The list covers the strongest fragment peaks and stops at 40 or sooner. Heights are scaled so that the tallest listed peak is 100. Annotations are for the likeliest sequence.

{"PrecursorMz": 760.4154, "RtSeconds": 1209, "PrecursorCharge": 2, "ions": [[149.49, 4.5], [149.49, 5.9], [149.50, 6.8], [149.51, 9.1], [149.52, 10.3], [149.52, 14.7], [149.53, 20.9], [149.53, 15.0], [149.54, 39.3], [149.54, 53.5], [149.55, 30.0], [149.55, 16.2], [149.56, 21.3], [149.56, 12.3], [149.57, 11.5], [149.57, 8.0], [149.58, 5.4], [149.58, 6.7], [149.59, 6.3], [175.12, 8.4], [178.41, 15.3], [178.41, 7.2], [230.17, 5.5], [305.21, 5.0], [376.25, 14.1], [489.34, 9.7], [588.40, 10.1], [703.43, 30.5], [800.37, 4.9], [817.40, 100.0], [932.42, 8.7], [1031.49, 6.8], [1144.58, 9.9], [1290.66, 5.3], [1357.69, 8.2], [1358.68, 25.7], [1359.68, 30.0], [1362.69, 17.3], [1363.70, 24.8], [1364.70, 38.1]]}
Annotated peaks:
ion	m/z
y1	175.12
cleaved tag	305.21
b1	376.25
b2	489.34
b3	588.40
b4	703.43
y7-NH3	800.37
y7	817.40
y8	932.42
y9	1031.49
y10	1144.58
Best match: (tmtpro)-ALVDGPC(cam)TQVR 0.99
Modified residues: a TMTpro tag on the N-terminus and carbamidomethylation on C7
Elemental formula: C58[13C]7H111N17[15N]2O20S
Bond coverage: 5 of 10
Taxon: Homo sapiens
Observed mass: 1518.816 Da
Order not fixed by the main ion series: G5-V10

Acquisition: The analysed material came from Homo sapiens. Conditions of this sample: strain: HCT116; material: cell lysate; extract: soluble fraction after 48-58 °C heat gradient; multiplexed treatments: water control, O-acetyl-ADP-ribose, ADP-ribose, nicotinamide, NAD, AMP (1 mM each). Digested with trypsin. Acquired on Orbitrap Fusion Lumos with HCD.